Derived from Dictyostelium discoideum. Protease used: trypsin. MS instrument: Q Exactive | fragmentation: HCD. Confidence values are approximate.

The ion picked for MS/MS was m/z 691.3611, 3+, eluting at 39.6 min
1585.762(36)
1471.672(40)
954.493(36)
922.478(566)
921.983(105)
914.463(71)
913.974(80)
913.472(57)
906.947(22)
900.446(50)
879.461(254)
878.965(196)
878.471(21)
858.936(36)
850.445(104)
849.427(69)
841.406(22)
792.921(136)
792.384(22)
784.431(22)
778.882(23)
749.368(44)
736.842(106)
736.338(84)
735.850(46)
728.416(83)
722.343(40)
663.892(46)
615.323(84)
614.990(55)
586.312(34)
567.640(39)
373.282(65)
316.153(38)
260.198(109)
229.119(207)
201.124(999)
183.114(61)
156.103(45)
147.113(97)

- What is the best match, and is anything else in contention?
  DLSGN(deam)EESKRPENLEILK (highly likely)

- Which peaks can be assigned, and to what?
  147.113 -> y1, 201.124 -> a2, 229.119 -> b2, 260.198 -> y2, 316.153 -> b3, 373.282 -> y3, 586.312 -> y15^3, 615.323 -> y16^3, 663.892 -> y11^2, 728.416 -> y12^2, 784.431 -> y13-NH3^2, 850.445 -> y14^2, 878.965 -> y15^2, 879.461 -> y15^2 13C, 906.947 -> b16^2, 913.472 -> y16-H2O^2, 913.974 -> y16-NH3^2, 922.478 -> y16^2